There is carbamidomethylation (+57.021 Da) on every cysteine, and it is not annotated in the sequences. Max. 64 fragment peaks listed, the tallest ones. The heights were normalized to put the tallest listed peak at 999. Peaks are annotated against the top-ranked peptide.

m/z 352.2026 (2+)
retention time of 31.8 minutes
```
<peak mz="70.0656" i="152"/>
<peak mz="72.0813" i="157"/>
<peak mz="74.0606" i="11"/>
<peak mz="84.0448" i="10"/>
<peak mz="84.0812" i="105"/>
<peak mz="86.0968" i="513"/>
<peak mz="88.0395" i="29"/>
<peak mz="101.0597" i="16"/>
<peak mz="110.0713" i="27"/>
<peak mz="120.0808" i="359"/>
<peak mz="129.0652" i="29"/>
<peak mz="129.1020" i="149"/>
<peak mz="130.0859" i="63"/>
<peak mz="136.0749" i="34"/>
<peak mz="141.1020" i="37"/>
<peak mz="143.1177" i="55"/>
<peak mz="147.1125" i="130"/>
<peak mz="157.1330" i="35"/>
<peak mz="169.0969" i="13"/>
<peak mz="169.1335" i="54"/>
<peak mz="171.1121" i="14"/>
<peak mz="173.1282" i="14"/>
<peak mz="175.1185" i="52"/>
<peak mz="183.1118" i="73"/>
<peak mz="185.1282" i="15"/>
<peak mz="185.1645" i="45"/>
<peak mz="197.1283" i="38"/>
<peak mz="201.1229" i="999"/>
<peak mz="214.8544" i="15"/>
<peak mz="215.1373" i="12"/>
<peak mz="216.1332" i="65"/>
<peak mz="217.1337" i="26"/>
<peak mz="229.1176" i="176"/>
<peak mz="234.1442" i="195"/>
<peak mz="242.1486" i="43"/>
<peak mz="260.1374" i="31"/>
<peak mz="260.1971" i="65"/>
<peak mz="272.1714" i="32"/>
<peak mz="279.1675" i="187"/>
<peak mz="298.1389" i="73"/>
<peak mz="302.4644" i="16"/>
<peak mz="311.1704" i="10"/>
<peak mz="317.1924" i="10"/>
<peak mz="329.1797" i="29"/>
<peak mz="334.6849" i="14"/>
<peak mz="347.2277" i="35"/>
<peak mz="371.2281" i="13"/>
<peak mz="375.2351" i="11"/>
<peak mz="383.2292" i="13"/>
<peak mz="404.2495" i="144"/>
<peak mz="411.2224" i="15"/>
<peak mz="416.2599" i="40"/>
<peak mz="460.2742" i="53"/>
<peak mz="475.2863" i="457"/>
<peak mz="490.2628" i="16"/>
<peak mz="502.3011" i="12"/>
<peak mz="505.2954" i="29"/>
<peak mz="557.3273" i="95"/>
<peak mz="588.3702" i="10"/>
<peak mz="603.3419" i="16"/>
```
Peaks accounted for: 147.1125: y1, 234.1442: y2, 347.2277: y3, 404.2495: y4, 475.2863: y5, 588.3702: y6, 229.1176: b2, 129.1020: y1-18, 130.0859: y1-17, 216.1332: y2-18, 88.0395: a1, 201.1229: a2, 129.0652: internal AG, 143.1177: internal GL-28, 157.1330: internal LA-28, 171.1121: internal GL, 185.1282: internal LA, 242.1486: internal LAG, 329.1797: internal AGLS, 84.0812: imm. K-17, 86.0968: imm. L/I
Call: DLAGLSK (near certain, 98%)
Modified residues: none
Elemental formula: C30H54N8O11

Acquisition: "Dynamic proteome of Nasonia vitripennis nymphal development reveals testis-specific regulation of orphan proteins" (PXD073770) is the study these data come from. Sample origin: Nasonia vitripennis. Enzymatic digestion was performed using trypsin. These spectra were measured on Q Exactive HF.